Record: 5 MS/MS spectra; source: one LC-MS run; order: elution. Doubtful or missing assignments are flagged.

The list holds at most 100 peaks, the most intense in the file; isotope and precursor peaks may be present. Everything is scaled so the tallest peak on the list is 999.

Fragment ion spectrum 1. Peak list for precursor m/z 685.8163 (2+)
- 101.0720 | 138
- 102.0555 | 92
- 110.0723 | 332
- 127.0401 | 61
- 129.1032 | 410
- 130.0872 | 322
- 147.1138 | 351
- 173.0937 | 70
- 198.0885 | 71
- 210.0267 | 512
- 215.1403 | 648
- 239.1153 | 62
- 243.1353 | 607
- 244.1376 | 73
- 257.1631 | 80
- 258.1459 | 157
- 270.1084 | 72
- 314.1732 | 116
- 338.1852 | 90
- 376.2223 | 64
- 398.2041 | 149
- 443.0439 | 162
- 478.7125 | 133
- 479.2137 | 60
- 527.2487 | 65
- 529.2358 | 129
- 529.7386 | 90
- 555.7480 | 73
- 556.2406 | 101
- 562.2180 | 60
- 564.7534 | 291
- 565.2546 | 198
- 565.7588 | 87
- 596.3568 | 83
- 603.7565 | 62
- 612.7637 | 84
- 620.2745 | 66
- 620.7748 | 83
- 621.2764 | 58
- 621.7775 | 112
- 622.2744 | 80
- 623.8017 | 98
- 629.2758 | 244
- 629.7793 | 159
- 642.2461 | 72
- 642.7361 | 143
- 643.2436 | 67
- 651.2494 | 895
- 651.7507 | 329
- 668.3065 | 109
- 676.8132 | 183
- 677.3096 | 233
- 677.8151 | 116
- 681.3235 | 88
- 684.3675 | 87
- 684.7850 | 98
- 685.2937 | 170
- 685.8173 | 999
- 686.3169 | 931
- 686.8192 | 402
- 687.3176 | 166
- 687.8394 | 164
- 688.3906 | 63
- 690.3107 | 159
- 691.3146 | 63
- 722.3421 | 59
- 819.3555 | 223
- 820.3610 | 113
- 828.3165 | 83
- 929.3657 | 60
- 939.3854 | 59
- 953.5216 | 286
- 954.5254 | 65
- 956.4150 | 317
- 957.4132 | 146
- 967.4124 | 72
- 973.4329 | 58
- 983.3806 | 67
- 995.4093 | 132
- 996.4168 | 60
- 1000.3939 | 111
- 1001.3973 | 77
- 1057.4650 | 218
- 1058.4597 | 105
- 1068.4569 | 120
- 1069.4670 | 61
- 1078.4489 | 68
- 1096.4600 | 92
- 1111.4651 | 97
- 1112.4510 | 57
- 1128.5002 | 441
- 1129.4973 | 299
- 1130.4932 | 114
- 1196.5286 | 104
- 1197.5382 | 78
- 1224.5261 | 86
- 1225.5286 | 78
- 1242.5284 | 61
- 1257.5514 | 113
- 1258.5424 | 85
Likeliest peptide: LEATHEYETQK and a sodium ion in place of a proton (+21.982 Da), position not fixed by the fragments, probability 90%
Observed mass: 1369.618 Da
Annotated peaks: 147.1138 [y1]; 376.2223 [y3]; 527.2487 [y4]; 690.3107 [y5]; 819.3555 [y6]; 956.4150 [y7]; 478.7125 [y7^2+]; 1057.4650 [y8]; 529.2358 [y8^2+]; 1128.5002 [y9]; 564.7534 [y9^2+]; 1257.5514 [y10]; 629.2758 [y10^2+]; 243.1353 [b2]; 314.1732 [b3]; 681.3235 [b6]; 995.4093 [b8]; 1096.4600 [b9]; 1224.5261 [b10]; 612.7637 [b10^2+]; 129.1032 [y1-H2O]; 130.0872 [y1-NH3]; 257.1631 [y2-H2O]; 258.1459 [y2-NH3]; 939.3854 [y7-NH3]; 1111.4651 [y9-NH3]; 555.7480 [y9-H2O^2+]; 556.2406 [y9-NH3^2+]; 620.2745 [y10-H2O^2+]; 1078.4489 [b9-H2O]; 603.7565 [b10-H2O^2+]; 215.1403 [a2]; 1196.5286 [a10]; 676.8132 [p-H2O^2+]; 677.3096 [p-NH3^2+]; 685.8173 [p^2+]; 173.0937 [internal AT]; 239.1153 [internal TH]; 101.0720 [imm(Q)]; 102.0555 [imm(E)]; 110.0723 [imm(H)]; 244.1376 [b2 13C]; 479.2137 [y7^2+ 13C]; 529.7386 [y8^2+ 13C]; 565.2546 [y9^2+ 13C]; 565.7588 [y9^2+ 13C2]; 620.7748 [y10-H2O^2+ 13C]; 621.2764 [y10-H2O^2+ 13C2]; 629.7793 [y10^2+ 13C]; 677.8151 [p-NH3^2+ 13C]; 686.3169 [p^2+ 13C]; 686.8192 [p^2+ 13C2]; 687.3176 [p^2+ 13C3]; 691.3146 [y5 13C]; 820.3610 [y6 13C]; 957.4132 [y7 13C]; 996.4168 [b8 13C]; 1058.4597 [y8 13C]; 1129.4973 [y9 13C]; 1130.4932 [y9 13C2]; 1197.5382 [a10 13C]; 1225.5286 [b10 13C]

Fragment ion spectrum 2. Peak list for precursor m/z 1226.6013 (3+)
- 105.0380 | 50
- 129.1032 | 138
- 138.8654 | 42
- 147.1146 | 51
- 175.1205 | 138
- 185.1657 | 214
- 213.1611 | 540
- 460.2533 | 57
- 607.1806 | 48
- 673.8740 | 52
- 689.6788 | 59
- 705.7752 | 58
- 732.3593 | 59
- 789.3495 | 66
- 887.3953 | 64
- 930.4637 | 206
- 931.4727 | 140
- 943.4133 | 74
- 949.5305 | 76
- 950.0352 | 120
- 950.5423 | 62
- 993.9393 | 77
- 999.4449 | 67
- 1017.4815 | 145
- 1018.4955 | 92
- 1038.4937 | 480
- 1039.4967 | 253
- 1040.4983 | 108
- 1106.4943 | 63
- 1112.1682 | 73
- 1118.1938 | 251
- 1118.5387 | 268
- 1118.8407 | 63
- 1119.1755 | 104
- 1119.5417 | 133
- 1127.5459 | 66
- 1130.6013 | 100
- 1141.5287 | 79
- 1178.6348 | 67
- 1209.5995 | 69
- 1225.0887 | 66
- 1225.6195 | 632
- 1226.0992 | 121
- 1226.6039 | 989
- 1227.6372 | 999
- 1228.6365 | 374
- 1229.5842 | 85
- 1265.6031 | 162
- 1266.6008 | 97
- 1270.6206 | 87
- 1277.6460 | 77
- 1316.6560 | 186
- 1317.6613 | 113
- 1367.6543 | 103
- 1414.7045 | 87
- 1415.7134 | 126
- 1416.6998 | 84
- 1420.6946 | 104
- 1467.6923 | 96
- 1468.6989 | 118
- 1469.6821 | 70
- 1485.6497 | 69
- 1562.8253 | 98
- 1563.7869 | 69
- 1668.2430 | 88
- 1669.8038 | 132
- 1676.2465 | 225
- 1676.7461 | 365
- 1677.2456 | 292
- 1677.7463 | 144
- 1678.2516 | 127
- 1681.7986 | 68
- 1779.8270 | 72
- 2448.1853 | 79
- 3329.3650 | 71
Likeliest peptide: VLIPNENENENDKNDKETITTFTSPTGSQPTSR via the M+1 peak, probability 90%
Chemical formula: C153H246N44O61
Observed mass: 3676.782 Da (M+1 peak)
Annotated peaks: 175.1205 [y1]; 460.2533 [y4]; 732.3593 [y7]; 930.4637 [y9]; 1017.4815 [y10]; 1265.6031 [y12]; 1467.6923 [y14]; 1681.7986 [y16]; 1676.2465 [y30^2+]; 213.1611 [b2]; 1563.7869 [y15-NH3]; 185.1657 [a2]; 931.4727 [y9 13C]; 1266.6008 [y12 13C]; 1468.6989 [y14 13C]; 1676.7461 [y30^2+ 13C]; 1677.2456 [y30^2+ 13C2]; 1677.7463 [y30^2+ 13C3]

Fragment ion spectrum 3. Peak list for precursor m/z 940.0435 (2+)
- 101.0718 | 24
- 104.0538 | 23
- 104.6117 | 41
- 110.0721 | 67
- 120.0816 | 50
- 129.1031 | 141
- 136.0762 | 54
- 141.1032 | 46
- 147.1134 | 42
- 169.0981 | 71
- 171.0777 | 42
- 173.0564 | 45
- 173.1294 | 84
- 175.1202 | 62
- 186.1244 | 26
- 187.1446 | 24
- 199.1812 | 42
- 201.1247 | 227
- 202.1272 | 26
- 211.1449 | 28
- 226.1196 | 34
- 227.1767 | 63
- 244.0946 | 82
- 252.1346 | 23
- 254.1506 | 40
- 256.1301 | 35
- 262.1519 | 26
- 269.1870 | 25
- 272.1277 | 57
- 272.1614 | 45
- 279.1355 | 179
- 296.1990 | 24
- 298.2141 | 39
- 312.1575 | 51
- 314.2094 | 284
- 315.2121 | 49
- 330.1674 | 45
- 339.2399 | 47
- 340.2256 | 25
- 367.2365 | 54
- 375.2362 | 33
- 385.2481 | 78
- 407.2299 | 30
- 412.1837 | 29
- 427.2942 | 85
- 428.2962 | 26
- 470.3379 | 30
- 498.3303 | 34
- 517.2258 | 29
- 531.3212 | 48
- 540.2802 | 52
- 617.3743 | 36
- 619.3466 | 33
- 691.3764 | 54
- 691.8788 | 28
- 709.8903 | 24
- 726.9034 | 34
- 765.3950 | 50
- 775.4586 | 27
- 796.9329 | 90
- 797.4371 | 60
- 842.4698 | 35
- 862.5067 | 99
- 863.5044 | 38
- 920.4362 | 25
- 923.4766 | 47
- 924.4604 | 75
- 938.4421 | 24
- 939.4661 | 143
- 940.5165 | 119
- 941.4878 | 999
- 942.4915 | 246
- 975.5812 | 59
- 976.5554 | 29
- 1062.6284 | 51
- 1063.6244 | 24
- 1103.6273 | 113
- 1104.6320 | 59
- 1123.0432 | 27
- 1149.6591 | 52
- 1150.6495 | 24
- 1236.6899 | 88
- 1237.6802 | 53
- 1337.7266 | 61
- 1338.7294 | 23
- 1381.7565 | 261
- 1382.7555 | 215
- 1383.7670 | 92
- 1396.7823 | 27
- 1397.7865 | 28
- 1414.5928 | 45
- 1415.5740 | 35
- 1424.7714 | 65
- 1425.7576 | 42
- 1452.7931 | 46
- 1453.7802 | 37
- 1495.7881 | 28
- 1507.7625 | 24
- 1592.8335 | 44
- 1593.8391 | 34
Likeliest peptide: SLLLAPAAGDKPQPIKPY, probability 99%
Chemical formula: C88H143N21O24
Observed mass: 1878.072 Da
Annotated peaks: 279.1355 [y2]; 407.2299 [y3]; 617.3743 [y5]; 1381.7565 [y13]; 691.3764 [y13^2+]; 1452.7931 [y14]; 726.9034 [y14^2+]; 201.1247 [b2]; 314.2094 [b3]; 427.2942 [b4]; 498.3303 [b5]; 296.1990 [b3-H2O]; 173.1294 [a2]; 470.3379 [a5]; 244.0946 [internal AGD]; 298.2141 [internal LLA]; 339.2399 [internal PIK]; 412.1837 [internal PAAGD]; 540.2802 [internal PAAGDK]; 101.0718 [imm(Q)]; 136.0762 [imm(Y)]; 202.1272 [b2 13C]; 315.2121 [b3 13C]; 428.2962 [b4 13C]; 691.8788 [y13^2+ 13C]; 1382.7555 [y13 13C]; 1383.7670 [y13 13C2]

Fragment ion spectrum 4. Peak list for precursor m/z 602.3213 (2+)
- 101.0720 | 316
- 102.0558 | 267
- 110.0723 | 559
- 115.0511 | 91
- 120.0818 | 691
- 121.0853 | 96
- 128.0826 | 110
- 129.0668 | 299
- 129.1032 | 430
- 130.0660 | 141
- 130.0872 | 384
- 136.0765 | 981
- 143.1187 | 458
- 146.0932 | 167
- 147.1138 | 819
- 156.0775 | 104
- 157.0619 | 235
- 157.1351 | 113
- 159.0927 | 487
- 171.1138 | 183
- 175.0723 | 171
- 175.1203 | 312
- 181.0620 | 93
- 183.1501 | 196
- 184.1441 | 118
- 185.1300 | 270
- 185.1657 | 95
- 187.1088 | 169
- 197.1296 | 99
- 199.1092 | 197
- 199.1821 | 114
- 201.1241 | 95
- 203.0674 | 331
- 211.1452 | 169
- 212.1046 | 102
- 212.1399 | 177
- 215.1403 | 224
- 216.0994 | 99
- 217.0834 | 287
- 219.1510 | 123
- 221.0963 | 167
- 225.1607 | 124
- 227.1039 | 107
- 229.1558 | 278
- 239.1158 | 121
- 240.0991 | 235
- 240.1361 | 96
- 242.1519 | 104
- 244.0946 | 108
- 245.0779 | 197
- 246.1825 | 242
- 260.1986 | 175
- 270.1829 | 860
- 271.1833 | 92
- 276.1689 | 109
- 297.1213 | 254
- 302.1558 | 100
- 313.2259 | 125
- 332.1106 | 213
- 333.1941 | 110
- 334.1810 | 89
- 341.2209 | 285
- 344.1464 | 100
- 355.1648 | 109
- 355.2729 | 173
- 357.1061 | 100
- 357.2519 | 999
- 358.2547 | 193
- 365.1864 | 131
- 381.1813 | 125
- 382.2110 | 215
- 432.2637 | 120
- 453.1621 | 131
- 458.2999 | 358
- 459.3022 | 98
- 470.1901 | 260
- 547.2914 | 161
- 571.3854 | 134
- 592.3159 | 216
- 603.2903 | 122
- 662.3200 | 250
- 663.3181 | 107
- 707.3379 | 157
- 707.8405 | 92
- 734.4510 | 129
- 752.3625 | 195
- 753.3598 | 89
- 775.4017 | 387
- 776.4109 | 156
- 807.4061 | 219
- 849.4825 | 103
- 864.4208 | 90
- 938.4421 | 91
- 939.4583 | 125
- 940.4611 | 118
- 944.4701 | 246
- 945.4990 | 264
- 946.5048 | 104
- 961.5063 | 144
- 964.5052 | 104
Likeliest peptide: QQGIIDDWVK via the M+2 peak, probability 99%
Chemical formula: C54H84N14O17
Observed mass: 1202.628 Da (M+2 peak)
Annotated peaks: 147.1138 [y1]; 246.1825 [y2]; 432.2637 [y3]; 547.2914 [y4]; 662.3200 [y5]; 775.4017 [y6]; 129.1032 [y1-H2O]; 130.0872 [y1-NH3]; 229.1558 [y2-NH3]; 239.1158 [b2-H2O]; 240.0991 [b2-NH3]; 297.1213 [b3-NH3]; 752.3625 [b7-H2O]; 938.4421 [b8-H2O]; 101.0720 [a1]; 592.3159 [p-H2O^2+]; 344.1464 [internal IDD]; 159.0927 [imm(W)]; 663.3181 [y5 13C]; 753.3598 [b7-H2O 13C]; 776.4109 [y6 13C]

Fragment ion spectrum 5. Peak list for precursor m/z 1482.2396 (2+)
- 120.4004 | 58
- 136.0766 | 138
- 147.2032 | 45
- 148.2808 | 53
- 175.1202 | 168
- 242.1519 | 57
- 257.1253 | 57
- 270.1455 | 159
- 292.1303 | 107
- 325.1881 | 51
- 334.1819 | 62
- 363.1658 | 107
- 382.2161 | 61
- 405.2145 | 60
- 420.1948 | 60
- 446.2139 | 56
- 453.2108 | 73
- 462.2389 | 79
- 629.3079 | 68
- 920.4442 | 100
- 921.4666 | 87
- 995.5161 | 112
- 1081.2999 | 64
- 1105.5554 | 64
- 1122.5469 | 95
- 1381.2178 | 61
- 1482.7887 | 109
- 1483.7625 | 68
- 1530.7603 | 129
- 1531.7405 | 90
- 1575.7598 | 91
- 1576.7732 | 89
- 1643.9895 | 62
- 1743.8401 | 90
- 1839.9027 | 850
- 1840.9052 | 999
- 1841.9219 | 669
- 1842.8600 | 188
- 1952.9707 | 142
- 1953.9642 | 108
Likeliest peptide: GQGALGYAQYLPPDQYLMSTLQLYDR via the M+2 peak, probability 60%; none of these, probability 40%
Observed mass: 2962.465 Da (M+2 peak)
Annotated peaks: 175.1202 [y1]; 453.2108 [y3]; 995.5161 [y8]; 1530.7603 [y12]; 1839.9027 [y15]; 920.4442 [y15^2+]; 1952.9707 [y16]; 1122.5469 [b11]; 629.3079 [b7-H2O]; 242.1519 [internal LQ]; 257.1253 [internal QGA]; 292.1303 [internal QY]; 363.1658 [internal YAQ]; 405.2145 [internal QYL]; 136.0766 [imm(Y)]; 1840.9052 [y15 13C]; 1841.9219 [y15 13C2]; 1953.9642 [y16 13C]

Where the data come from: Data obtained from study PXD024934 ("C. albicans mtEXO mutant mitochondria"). Sample origin: Candida albicans. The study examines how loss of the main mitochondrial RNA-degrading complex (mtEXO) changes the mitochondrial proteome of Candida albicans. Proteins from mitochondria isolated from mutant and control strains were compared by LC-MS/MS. Sample conditions: material: isolated mitochondria; extract: FASP trypsin digest. Proteins were cut into peptides with trypsin. Measured on LTQ Orbitrap Elite (HCD).